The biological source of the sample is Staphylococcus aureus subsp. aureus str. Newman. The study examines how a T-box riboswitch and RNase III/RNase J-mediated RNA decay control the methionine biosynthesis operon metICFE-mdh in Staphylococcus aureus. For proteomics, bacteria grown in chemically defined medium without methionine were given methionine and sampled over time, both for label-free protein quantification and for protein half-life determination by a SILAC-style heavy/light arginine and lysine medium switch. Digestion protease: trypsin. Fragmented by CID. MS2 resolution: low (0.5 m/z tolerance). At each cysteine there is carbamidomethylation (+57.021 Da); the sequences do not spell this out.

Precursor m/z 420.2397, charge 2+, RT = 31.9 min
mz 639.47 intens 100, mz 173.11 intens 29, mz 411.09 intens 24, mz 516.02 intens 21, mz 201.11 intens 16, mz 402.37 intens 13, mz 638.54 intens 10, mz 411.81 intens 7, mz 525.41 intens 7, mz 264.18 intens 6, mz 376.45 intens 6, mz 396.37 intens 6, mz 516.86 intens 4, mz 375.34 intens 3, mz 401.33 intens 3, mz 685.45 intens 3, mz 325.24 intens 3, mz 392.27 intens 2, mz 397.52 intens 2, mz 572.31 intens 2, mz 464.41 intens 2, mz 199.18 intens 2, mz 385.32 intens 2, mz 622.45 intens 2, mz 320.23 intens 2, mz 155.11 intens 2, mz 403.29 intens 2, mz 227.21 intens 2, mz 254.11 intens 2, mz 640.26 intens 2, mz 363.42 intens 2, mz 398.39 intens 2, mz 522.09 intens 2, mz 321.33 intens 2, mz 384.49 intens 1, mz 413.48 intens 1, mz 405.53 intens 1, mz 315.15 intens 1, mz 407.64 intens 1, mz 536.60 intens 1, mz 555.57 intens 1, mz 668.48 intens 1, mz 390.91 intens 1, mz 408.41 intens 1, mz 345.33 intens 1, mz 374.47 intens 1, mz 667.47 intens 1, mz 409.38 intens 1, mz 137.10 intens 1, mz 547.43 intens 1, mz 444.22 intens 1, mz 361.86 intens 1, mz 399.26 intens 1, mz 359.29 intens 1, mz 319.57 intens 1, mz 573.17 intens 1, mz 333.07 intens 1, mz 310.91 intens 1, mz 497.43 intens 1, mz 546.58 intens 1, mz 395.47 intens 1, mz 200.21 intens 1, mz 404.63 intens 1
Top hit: SLNEAGIK(+8.01)
Probability: 99%
Modifications: a heavy SILAC label on K8
Chemical formula: C29[13C]6H62N8[15N]2O13
Calculated mass: 838.4640 Da
Precursor mass error: +1.0 ppm
Intensity explained: 58%
Species: Staphylococcus aureus
Measured neutral mass: 838.465 Da
Residues whose order the peaks leave open: S1-L2
Annotated peaks: 173.11: a2, 201.11: b2, 325.24: y3, 396.37: y4, 411.09: precursor-H2O^2, 525.41: y5, 572.31: b6, 573.17: b6+i, 639.47: y6, 685.45: b7